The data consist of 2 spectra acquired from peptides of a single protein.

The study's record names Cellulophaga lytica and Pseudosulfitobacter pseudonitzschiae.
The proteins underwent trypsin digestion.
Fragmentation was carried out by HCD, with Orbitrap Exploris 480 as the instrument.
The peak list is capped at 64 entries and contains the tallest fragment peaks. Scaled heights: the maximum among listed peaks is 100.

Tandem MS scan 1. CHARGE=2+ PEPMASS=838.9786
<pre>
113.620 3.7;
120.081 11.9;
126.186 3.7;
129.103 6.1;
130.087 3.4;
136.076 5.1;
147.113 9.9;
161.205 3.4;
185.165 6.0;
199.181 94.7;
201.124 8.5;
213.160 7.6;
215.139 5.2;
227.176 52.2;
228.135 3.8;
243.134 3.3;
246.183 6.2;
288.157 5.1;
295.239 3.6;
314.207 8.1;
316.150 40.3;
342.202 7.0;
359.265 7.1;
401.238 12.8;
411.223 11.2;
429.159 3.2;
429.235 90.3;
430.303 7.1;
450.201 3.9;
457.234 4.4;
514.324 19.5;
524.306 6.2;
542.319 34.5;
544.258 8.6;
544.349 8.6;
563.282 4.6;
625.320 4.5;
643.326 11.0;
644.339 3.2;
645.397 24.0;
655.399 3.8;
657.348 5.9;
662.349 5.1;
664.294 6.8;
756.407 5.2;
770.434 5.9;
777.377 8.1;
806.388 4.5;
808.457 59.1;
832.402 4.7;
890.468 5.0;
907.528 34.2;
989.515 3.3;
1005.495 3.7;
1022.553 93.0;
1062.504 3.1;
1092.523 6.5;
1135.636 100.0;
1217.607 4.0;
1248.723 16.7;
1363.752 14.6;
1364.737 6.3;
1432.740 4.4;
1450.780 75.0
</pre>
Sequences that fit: {"IISDILDVYTNALVK": "very strong, 99%"}
Fragment annotation:
<pre>
113.620 3.7 <n/a>;
120.081 11.9 <n/a>;
126.186 3.7 <n/a>;
129.103 6.1 <y1-H2O+>;
130.087 3.4 <y1-NH3+>;
136.076 5.1 <immonium Y>;
147.113 9.9 <y1+>;
161.205 3.4 <n/a>;
185.165 6.0 <internal-LV-CO>;
199.181 94.7 <a2+>;
201.124 8.5 <internal-IS>;
213.160 7.6 <internal-LV>;
215.139 5.2 <n/a>;
227.176 52.2 <b2+>;
228.135 3.8 <n/a>;
243.134 3.3 <n/a>;
246.183 6.2 <y2+>;
288.157 5.1 <n/a>;
295.239 3.6 <n/a>;
314.207 8.1 <b3+>;
316.150 40.3 <internal-ISD>;
342.202 7.0 <internal-DIL>;
359.265 7.1 <y3+>;
401.238 12.8 <a4+>;
411.223 11.2 <b4-H2O+>;
429.159 3.2 <n/a>;
429.235 90.3 <b4+>;
430.303 7.1 <y4+>;
450.201 3.9 <internal-YTNA>;
457.234 4.4 <internal-DILD>;
514.324 19.5 <a5+>;
524.306 6.2 <b5-H2O+>;
542.319 34.5 <b5+>;
544.258 8.6 <n/a>;
544.349 8.6 <y5+>;
563.282 4.6 <n/a>;
625.320 4.5 <n/a>;
643.326 11.0 <n/a>;
644.339 3.2 <n/a>;
645.397 24.0 <y6+>;
655.399 3.8 <b6+>;
657.348 5.9 <n/a>;
662.349 5.1 <n/a>;
664.294 6.8 <n/a>;
756.407 5.2 <n/a>;
770.434 5.9 <b7+>;
777.377 8.1 <n/a>;
806.388 4.5 <n/a>;
808.457 59.1 <y7+>;
832.402 4.7 <n/a>;
890.468 5.0 <n/a>;
907.528 34.2 <y8+>;
989.515 3.3 <n/a>;
1005.495 3.7 <n/a>;
1022.553 93.0 <y9+>;
1062.504 3.1 <n/a>;
1092.523 6.5 <n/a>;
1135.636 100.0 <y10+>;
1217.607 4.0 <n/a>;
1248.723 16.7 <y11+>;
1363.752 14.6 <y12+>;
1364.737 6.3 <n/a>;
1432.740 4.4 <n/a>;
1450.780 75.0 <y13+>
</pre>

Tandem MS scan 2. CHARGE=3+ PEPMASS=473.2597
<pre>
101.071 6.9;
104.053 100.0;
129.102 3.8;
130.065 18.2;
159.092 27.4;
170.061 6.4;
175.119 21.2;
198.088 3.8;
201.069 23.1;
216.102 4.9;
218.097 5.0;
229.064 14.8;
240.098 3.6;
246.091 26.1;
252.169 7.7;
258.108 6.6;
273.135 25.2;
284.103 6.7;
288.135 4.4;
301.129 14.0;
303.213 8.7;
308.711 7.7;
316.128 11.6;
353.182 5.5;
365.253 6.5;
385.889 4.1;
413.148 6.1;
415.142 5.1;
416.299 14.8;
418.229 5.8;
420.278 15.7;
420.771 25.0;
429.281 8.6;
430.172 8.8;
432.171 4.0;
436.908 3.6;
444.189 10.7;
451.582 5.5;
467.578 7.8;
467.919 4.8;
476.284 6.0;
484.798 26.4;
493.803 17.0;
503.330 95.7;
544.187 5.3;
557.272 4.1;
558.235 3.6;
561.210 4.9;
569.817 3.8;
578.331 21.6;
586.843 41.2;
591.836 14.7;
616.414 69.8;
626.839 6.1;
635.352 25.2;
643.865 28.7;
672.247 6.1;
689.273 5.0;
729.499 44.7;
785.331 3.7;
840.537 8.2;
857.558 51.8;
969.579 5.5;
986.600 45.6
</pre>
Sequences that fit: {"MNWEQLLSLKR": "very strong, 99%"}
Fragment annotation:
<pre>
101.071 6.9 <immonium Q>;
104.053 100.0 <immonium M>;
129.102 3.8 <n/a>;
130.065 18.2 <n/a>;
159.092 27.4 <immonium W>;
170.061 6.4 <n/a>;
175.119 21.2 <y1+>;
198.088 3.8 <n/a>;
201.069 23.1 <n/a>;
216.102 4.9 <n/a>;
218.097 5.0 <a2+>;
229.064 14.8 <b2-NH3+>;
240.098 3.6 <internal-EQ-H2O>;
246.091 26.1 <b2+>;
252.169 7.7 <y4++>;
258.108 6.6 <internal-EQ>;
273.135 25.2 <internal-NW-CO>;
284.103 6.7 <n/a>;
288.135 4.4 <internal-WE-CO>;
301.129 14.0 <internal-NW>;
303.213 8.7 <y2+>;
308.711 7.7 <y5++>;
316.128 11.6 <internal-WE>;
353.182 5.5 <n/a>;
365.253 6.5 <y6++>;
385.889 4.1 <n/a>;
413.148 6.1 <n/a>;
415.142 5.1 <b3-NH3+>;
416.299 14.8 <y3+>;
418.229 5.8 <n/a>;
420.278 15.7 <y7-H2O++>;
420.771 25.0 <y7-NH3++>;
429.281 8.6 <y7++>;
430.172 8.8 <internal-NWE>;
432.171 4.0 <b3+>;
436.908 3.6 <n/a>;
444.189 10.7 <internal-WEQ>;
451.582 5.5 <n/a>;
467.578 7.8 <n/a>;
467.919 4.8 <n/a>;
476.284 6.0 <n/a>;
484.798 26.4 <y8-H2O++>;
493.803 17.0 <y8++>;
503.330 95.7 <y4+>;
544.187 5.3 <b4-NH3+>;
557.272 4.1 <internal-WEQL>;
558.235 3.6 <internal-NWEQ>;
561.210 4.9 <b4+>;
569.817 3.8 <n/a>;
578.331 21.6 <y9-NH3++>;
586.843 41.2 <y9++>;
591.836 14.7 <n/a>;
616.414 69.8 <y5+>;
626.839 6.1 <n/a>;
635.352 25.2 <y10-NH3++>;
643.865 28.7 <y10++>;
672.247 6.1 <b5-NH3+>;
689.273 5.0 <b5+>;
729.499 44.7 <y6+>;
785.331 3.7 <b6-NH3+>;
840.537 8.2 <y7-NH3+>;
857.558 51.8 <y7+>;
969.579 5.5 <y8-NH3+>;
986.600 45.6 <y8+>
</pre>

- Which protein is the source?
  Deoxyguanosinetriphosphate triphosphohydrolase (Celly_1651, F0RAR9, Cellulophaga lytica).

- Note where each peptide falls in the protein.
  MNWEQLLSLKR (1-11), IISDILDVYTNALVK (374-388).

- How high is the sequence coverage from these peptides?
  The peptides cover 26 of the 447 residues, i.e. 6%.